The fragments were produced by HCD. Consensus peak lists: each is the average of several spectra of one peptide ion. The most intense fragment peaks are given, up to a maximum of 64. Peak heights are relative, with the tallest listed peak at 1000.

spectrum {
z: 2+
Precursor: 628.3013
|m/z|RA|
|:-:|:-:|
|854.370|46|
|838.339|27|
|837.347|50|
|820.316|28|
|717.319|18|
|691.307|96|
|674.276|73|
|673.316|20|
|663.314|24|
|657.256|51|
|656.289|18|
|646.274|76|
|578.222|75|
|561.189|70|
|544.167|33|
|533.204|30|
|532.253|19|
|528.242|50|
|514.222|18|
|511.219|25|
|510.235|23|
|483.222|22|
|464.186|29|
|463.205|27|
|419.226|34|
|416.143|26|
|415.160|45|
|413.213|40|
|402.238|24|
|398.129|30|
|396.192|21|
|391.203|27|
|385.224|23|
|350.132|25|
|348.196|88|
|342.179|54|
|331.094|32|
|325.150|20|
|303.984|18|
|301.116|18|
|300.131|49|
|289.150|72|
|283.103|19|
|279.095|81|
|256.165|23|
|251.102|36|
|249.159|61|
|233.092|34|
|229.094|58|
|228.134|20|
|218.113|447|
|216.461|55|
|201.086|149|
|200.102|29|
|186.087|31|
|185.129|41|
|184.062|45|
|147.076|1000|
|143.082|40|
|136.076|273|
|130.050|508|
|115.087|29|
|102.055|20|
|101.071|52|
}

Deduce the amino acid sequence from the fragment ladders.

The precursor's neutral mass is 1254.588 Da, given m/z 628.3013 and charge 2+.

y ladder (C-terminus first), start = water + proton (19.018):
y1 147.076: +128.058 = Q
y2 218.113: +71.037 = A
y3 289.150: +71.037 = A
y4 402.238: +113.088 = L/I
Gap between the last y ion and the whole peptide (MH+): 853.36 = a gap, not read here

b ladder from the N-terminus, baseline proton = 1.007:
b2 279.095: +278.088 = a mass that would fit D + Y, or M + M(+15.99)
b3 350.132: +71.037 = A
b4 464.186: +114.054 = N
b5 578.222: +114.036 = N
b6 691.307: +113.085 = L/I
b7 854.370: +163.063 = Y

Reading, N- to C-terminus: [gap 278.088]ANNLYLAAQ (unresolved stretches are given as masses). L stands for leucine or isoleucine, which have the same mass.

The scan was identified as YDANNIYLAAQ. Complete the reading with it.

278.088 Da is YD, whose residues add up to 278.090.
The whole peptide comes to 1254.588 Da, against 1254.588 measured.

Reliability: 99%
What each peak is: 147.076 = y1, 218.113 = y2, 289.150 = y3, 402.238 = y4, 279.095 = b2, 350.132 = b3, 464.186 = b4, 578.222 = b5, 691.307 = b6, 854.370 = b7, 130.050 = y1-NH3, 200.102 = y2-H2O, 201.086 = y2-NH3, 561.189 = b5-NH3, 674.276 = b6-NH3, 837.347 = b7-NH3, 251.102 = a2, 663.314 = a6, 115.087 = internal AA-CO, 143.082 = internal AA, 185.129 = internal LA, 186.087 = internal AN, 228.134 = internal NI, 229.094 = internal NN, 256.165 = internal LAA, 300.131 = internal ANN, 301.116 = internal DAN, 342.179 = internal NNI, 348.196 = internal YLA, 391.203 = internal NIY, 413.213 = internal ANNI, 415.160 = internal DANN, 419.226 = internal YLAA, 101.071 = Imm-Q, 136.076 = Imm-Y, 838.339 = b7-NH3 13C